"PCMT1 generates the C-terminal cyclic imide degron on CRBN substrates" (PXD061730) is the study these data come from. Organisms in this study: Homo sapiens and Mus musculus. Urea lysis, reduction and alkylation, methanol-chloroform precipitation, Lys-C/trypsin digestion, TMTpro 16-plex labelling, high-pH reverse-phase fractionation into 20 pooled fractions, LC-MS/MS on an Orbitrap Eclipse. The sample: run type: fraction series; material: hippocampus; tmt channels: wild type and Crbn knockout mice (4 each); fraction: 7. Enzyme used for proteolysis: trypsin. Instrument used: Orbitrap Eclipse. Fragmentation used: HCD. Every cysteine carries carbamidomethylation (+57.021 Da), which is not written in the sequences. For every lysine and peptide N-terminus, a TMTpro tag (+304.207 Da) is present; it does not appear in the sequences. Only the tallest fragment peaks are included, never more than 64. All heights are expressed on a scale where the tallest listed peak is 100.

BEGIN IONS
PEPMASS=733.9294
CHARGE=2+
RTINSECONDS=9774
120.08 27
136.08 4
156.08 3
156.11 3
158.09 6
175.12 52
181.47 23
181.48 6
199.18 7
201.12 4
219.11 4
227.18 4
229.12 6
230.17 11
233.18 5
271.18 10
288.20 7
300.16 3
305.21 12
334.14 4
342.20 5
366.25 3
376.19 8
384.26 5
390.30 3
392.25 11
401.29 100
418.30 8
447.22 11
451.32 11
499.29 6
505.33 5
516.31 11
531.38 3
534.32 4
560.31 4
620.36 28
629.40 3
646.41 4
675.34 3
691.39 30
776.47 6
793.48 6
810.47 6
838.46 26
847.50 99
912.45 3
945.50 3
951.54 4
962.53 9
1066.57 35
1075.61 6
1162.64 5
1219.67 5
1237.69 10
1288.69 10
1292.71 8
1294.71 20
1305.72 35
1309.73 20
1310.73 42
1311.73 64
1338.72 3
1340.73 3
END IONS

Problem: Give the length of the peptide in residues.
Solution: It has 10 residues.

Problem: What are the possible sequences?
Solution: SLDAFLDLIR
How sure: 0.99
Also possible: none found

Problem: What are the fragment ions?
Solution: [(175.12, "y1"), (288.20, "y2"), (401.29, "y3"), (516.31, "y4"), (629.40, "y5"), (776.47, "y6"), (847.50, "y7"), (962.53, "y8"), (1075.61, "y9"), (392.25, "b1"), (505.33, "b2"), (620.36, "b3"), (691.39, "b4"), (838.46, "b5"), (951.54, "b6"), (1066.57, "b7"), (158.09, "y1-NH3"), (271.18, "y2-NH3"), (384.26, "y3-NH3"), (499.29, "y4-NH3"), (945.50, "y8-NH3"), (810.47, "a5"), (199.18, "int LI-CO"), (201.12, "int LD-CO"), (219.11, "int AF"), (227.18, "int LI"), (229.12, "int LD"), (300.16, "int LDA"), (334.14, "int DAF"), (342.20, "int LDL"), (376.19, "int FLD"), (447.22, "int LDAF"), (120.08, "immonium F"), (305.21, "intact tag")]

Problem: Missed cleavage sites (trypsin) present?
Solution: Count: 0.

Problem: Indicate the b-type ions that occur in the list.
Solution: b1, b2, b3, b4, b5, b6 and b7.

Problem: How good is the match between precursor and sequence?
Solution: theoretical_mz=733.9305; error=-1.5 ppm.

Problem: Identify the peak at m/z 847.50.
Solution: m/z 847.50: y7, the last 7 residues (AFLDLIR), charge 1+.